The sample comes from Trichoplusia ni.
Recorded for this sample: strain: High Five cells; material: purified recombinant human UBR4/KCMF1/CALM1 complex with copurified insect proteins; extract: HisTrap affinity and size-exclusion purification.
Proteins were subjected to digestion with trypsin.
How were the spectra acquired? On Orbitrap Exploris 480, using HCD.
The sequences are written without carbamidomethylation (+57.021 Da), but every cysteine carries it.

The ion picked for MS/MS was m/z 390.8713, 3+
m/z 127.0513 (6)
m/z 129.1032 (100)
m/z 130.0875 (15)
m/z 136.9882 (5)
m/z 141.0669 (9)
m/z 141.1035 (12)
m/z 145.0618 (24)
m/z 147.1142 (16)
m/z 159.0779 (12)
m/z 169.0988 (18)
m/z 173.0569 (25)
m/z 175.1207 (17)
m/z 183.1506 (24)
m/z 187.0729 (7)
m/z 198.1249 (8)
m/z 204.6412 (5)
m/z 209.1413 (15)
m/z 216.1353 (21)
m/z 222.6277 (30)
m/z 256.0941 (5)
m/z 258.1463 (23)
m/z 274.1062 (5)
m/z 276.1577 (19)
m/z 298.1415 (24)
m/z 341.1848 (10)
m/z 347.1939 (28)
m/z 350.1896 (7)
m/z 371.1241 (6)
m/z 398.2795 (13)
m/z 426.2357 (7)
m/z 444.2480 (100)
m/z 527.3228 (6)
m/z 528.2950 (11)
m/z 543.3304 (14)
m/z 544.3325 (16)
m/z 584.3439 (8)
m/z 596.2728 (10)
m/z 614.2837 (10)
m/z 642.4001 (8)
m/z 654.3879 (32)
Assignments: 147.1142 = y1 +K | 276.1577 = y2 +E | 347.1939 = y3 +A | 444.2480 = y4 +P | 222.6277 = y4^2 | 654.3879 = y6 +PI | 528.2950 = y10^2 | 173.0569 = b2 +N[Deamidated]G | 614.2837 = b6 | 129.1032 = y1-H2O | 130.0875 = y1-NH3 | 258.1463 = y2-H2O | 426.2357 = y4-H2O | 371.1241 = b4-H2O | 596.2728 = b6-H2O | 145.0618 = a2 | 274.1062 = a3 | 141.1035 = internal PA-CO | 159.0779 = internal GE-CO | 169.0988 = internal PA | 187.0729 = internal GE | 198.1249 = internal SK-H2O | 216.1353 = internal SK | 298.1415 = internal PAE
First choice: N[Deamidated]GESKPIPAEK [99%]
Modified residues: deamidation on N1; Elemental formula: C50H83N13O19; Theoretical neutral mass: 1169.5928 Da; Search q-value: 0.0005; From protein: Pre-mRNA-processing factor 39 isoform X1 (LOC113504863, A0A7E5WSK8); Location: 370-380; Species: Trichoplusia ni; Measured neutral mass: 1169.592 Da